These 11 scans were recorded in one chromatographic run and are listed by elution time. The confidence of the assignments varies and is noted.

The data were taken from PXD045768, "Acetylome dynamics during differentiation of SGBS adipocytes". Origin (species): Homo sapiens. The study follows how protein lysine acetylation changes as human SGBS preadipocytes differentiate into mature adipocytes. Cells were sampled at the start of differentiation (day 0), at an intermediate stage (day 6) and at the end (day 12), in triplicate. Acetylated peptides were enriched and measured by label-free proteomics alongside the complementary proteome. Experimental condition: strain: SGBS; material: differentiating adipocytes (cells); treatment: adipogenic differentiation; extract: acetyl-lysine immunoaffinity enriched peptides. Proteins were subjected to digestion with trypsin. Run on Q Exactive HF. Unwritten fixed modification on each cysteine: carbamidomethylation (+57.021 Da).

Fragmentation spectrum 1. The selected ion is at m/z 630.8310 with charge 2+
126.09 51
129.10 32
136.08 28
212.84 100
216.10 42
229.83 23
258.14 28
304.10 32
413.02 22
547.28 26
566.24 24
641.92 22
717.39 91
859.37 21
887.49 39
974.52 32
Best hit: TGGASGLGLATAER [highly likely]
Modified residues: none
Measured neutral mass: 1259.647 Da
Fragment ions:
126.09 51 unassigned
129.10 32 unassigned
136.08 28 unassigned
212.84 100 unassigned
216.10 42 b3
229.83 23 unassigned
258.14 28 internal-SGL
304.10 32 unassigned
413.02 22 unassigned
547.28 26 y5
566.24 24 unassigned
641.92 22 unassigned
717.39 91 y7
859.37 21 unassigned
887.49 39 y9
974.52 32 y10

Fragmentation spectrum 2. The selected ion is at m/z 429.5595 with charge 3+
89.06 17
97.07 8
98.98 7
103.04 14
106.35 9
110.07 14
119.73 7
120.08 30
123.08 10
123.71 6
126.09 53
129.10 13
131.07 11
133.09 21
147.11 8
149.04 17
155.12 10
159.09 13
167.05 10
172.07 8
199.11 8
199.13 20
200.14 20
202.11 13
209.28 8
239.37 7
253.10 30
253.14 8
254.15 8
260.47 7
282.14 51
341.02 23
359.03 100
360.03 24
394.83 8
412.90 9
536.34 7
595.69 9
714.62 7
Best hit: KATDFDVLSYK [less likely]
Measured neutral mass: 1285.657 Da
Fragment ions:
89.06 17 unassigned
97.07 8 unassigned
98.98 7 unassigned
103.04 14 unassigned
106.35 9 unassigned
110.07 14 unassigned
119.73 7 unassigned
120.08 30 F immonium
123.08 10 unassigned
123.71 6 unassigned
126.09 53 unassigned
129.10 13 y1-H2O
131.07 11 unassigned
133.09 21 unassigned
147.11 8 y1
149.04 17 unassigned
155.12 10 unassigned
159.09 13 unassigned
167.05 10 unassigned
172.07 8 unassigned
199.11 8 y3 2+
199.13 20 unassigned
200.14 20 b2
202.11 13 unassigned
209.28 8 unassigned
239.37 7 unassigned
253.10 30 unassigned
253.14 8 unassigned
254.15 8 unassigned
260.47 7 unassigned
282.14 51 b5 2+
341.02 23 unassigned
359.03 100 unassigned
360.03 24 unassigned
394.83 8 unassigned
412.90 9 unassigned
536.34 7 unassigned
595.69 9 unassigned
714.62 7 unassigned

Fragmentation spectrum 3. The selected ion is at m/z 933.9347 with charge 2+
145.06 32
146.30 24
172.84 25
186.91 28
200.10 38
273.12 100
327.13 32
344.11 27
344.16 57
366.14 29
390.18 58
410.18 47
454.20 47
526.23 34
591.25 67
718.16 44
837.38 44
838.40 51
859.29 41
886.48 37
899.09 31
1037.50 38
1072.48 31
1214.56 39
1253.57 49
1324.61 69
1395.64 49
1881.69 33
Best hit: SGQAGAAASESLFVSNHAY [almost certain]
Modified residues: none
Measured neutral mass: 1865.855 Da
Fragment ions:
145.06 32 b2
146.30 24 unassigned
172.84 25 unassigned
186.91 28 unassigned
200.10 38 internal-QA
273.12 100 b3
327.13 32 b4-NH3
344.11 27 unassigned
344.16 57 b4
366.14 29 unassigned
390.18 58 y3
410.18 47 internal-SNHA
454.20 47 b6-H2O
526.23 34 b7-NH3
591.25 67 y5
718.16 44 unassigned
837.38 44 y7
838.40 51 unassigned
859.29 41 unassigned
886.48 37 unassigned
899.09 31 unassigned
1037.50 38 y9
1072.48 31 unassigned
1214.56 39 unassigned
1253.57 49 y11
1324.61 69 y12
1395.64 49 y13
1881.69 33 unassigned

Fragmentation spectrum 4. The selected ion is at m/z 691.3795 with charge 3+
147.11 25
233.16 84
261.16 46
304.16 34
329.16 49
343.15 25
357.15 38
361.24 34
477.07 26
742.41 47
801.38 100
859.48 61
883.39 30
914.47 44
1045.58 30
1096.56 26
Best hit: AGMAKPNMIISVNGDVITIK [highly likely]
Modified residues: none
Measured neutral mass: 2071.117 Da
Fragment ions:
147.11 25 y1
233.16 84 unassigned
261.16 46 unassigned
304.16 34 unassigned
329.16 49 unassigned
343.15 25 unassigned
357.15 38 unassigned
361.24 34 y3
477.07 26 unassigned
742.41 47 unassigned
801.38 100 b8
859.48 61 y8
883.39 30 unassigned
914.47 44 b9
1045.58 30 y10
1096.56 26 b11-H2O

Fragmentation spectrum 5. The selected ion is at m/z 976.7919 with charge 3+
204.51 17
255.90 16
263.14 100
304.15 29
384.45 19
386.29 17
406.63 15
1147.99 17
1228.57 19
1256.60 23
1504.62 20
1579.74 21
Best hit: VVGDRENGSDNLPSSAGSGDK(+42.01)PLSDPAPF at M+1 [about even]; alternatively VVGDREN(+0.98)GSDNLPSSAGSGDK(+42.01)PLSDPAPF [less likely]
The extra dalton could be deamidation or an isotope peak.
Measured neutral mass: 2927.354 Da (M+1 peak)
Fragment ions for the first candidate:
204.51 17 unassigned
255.90 16 unassigned
263.14 100 y2
304.15 29 unassigned
384.45 19 unassigned
386.29 17 unassigned
406.63 15 unassigned
1147.99 17 unassigned
1228.57 19 unassigned
1256.60 23 b12
1504.62 20 unassigned
1579.74 21 unassigned

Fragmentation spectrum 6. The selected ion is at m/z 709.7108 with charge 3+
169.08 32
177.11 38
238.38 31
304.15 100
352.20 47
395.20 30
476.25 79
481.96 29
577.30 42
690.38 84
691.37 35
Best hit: TLHPELFSIDNGLLTPTMK [highly likely]
Modified residues: none
Measured neutral mass: 2126.111 Da
Fragment ions:
169.08 32 unassigned
177.11 38 unassigned
238.38 31 unassigned
304.15 100 unassigned
352.20 47 b3
395.20 30 unassigned
476.25 79 y4
481.96 29 unassigned
577.30 42 y5
690.38 84 y6
691.37 35 b6

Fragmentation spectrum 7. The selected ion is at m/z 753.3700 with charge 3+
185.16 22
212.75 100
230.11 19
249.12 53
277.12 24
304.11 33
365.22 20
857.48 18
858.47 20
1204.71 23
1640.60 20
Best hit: FETEK(+42.01)NNGAGYFLEHLAFK at M+1 [about even]
Measured neutral mass: 2257.088 Da (M+1 peak)
Fragment ions:
185.16 22 unassigned
212.75 100 unassigned
230.11 19 unassigned
249.12 53 a2
277.12 24 b2
304.11 33 unassigned
365.22 20 y3
857.48 18 y7
858.47 20 unassigned
1204.71 23 unassigned
1640.60 20 unassigned

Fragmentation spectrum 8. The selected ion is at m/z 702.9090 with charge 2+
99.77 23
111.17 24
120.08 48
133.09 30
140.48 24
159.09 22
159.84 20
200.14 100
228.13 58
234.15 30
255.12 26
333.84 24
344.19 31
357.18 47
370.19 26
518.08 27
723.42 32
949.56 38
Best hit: NLEVLLFTIQSK [highly likely]
Modified residues: none
Measured neutral mass: 1403.803 Da
Fragment ions:
99.77 23 unassigned
111.17 24 unassigned
120.08 48 F immonium
133.09 30 unassigned
140.48 24 unassigned
159.09 22 unassigned
159.84 20 unassigned
200.14 100 a2
228.13 58 b2
234.15 30 y2
255.12 26 unassigned
333.84 24 unassigned
344.19 31 y3-H2O
357.18 47 b3
370.19 26 unassigned
518.08 27 unassigned
723.42 32 y6
949.56 38 y8

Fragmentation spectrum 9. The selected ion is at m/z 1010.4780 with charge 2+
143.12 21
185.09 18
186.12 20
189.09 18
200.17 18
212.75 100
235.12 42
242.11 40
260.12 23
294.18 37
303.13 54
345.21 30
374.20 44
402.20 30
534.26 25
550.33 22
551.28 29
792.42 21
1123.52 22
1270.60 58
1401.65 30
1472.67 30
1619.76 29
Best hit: TSNVFAMFDQSQIQEFK [highly likely]
Modified residues: none
Measured neutral mass: 2018.941 Da
Fragment ions:
143.12 21 unassigned
185.09 18 unassigned
186.12 20 unassigned
189.09 18 b2
200.17 18 unassigned
212.75 100 unassigned
235.12 42 unassigned
242.11 40 unassigned
260.12 23 unassigned
294.18 37 y2
303.13 54 b3
345.21 30 unassigned
374.20 44 a4
402.20 30 b4
534.26 25 y4-NH3
550.33 22 unassigned
551.28 29 y4
792.42 21 y6
1123.52 22 unassigned
1270.60 58 unassigned
1401.65 30 unassigned
1472.67 30 unassigned
1619.76 29 unassigned

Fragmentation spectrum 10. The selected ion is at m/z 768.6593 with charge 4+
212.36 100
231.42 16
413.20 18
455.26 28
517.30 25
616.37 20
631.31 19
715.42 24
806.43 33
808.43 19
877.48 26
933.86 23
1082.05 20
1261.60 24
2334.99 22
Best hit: LNQVIFPVSYNDK(+42.01)FYKDVLEVGELAK at M+1 [less likely]; alternatively LNQVIFPVSYNDKFYK(+42.01)DVLEVGELAK at M+1 [less likely]
Same sequence; the site is what is uncertain.
Measured neutral mass: 3070.608 Da (M+1 peak)
Fragment ions for the first candidate:
212.36 100 unassigned
231.42 16 unassigned
413.20 18 unassigned
455.26 28 b4
517.30 25 y5
616.37 20 y6
631.31 19 unassigned
715.42 24 b6
806.43 33 unassigned
808.43 19 unassigned
877.48 26 unassigned
933.86 23 unassigned
1082.05 20 unassigned
1261.60 24 unassigned
2334.99 22 unassigned

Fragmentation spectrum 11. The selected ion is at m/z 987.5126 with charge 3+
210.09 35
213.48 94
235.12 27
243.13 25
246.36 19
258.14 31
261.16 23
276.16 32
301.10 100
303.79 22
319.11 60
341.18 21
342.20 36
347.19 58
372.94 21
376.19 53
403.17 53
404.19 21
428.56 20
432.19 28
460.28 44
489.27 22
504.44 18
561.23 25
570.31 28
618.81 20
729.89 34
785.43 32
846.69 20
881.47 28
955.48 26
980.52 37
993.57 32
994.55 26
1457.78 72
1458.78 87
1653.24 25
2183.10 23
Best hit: ASCLEVLDLFLNQPHMVLSSFVLAEK [highly likely]
Modified residues: only the fixed ones
Measured neutral mass: 2959.516 Da
Fragment ions:
210.09 35 unassigned
213.48 94 unassigned
235.12 27 unassigned
243.13 25 unassigned
246.36 19 unassigned
258.14 31 y2-H2O
261.16 23 unassigned
276.16 32 y2
301.10 100 b3-H2O
303.79 22 unassigned
319.11 60 b3
341.18 21 unassigned
342.20 36 internal-LEV
347.19 58 y3
372.94 21 unassigned
376.19 53 internal-DLF
403.17 53 internal-CLE
404.19 21 unassigned
428.56 20 unassigned
432.19 28 b4
460.28 44 y4
489.27 22 internal-LDLF
504.44 18 unassigned
561.23 25 b5
570.31 28 unassigned
618.81 20 unassigned
729.89 34 unassigned
785.43 32 unassigned
846.69 20 unassigned
881.47 28 unassigned
955.48 26 unassigned
980.52 37 y17 2+
993.57 32 unassigned
994.55 26 unassigned
1457.78 72 y13
1458.78 87 y13 M+1
1653.24 25 unassigned
2183.10 23 unassigned